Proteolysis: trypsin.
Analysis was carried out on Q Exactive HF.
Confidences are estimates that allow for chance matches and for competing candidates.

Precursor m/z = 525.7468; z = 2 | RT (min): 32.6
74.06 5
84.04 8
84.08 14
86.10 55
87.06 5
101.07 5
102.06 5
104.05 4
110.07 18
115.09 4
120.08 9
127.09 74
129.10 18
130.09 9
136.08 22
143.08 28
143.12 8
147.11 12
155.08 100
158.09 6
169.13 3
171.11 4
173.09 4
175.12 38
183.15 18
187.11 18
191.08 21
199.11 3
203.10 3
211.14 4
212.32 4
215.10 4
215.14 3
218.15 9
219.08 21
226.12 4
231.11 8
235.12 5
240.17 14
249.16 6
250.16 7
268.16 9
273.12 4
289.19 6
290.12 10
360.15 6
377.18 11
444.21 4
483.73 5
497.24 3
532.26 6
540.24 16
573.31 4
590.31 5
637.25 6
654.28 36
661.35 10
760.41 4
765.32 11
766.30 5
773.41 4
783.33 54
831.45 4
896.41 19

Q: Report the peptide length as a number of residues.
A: 9 residues in total.

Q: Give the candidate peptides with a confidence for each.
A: GPIENYSDR
Confidence: 0.99

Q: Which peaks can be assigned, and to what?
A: 155.08 = b2 | 127.09 = a2 | 86.10 = Imm-L/I | 783.33 = y6 | 175.12 = y1 | 654.28 = y5 | 136.08 = Imm-Y | 896.41 = y7 | 183.15 = internal PI-CO | 540.24 = y4 | 240.17 = a3 | 765.32 = y6-H2O | 377.18 = y3 | 268.16 = b3 | 84.04 = Imm-E-H2O | 158.09 = y1-NH3 | 360.15 = y3-NH3 | 637.25 = y5-NH3 | 102.06 = Imm-E | 87.06 = Imm-N | 766.30 = y6-NH3 | 211.14 = internal PI | 273.12 = y2-NH3 | 497.24 = y8(2+)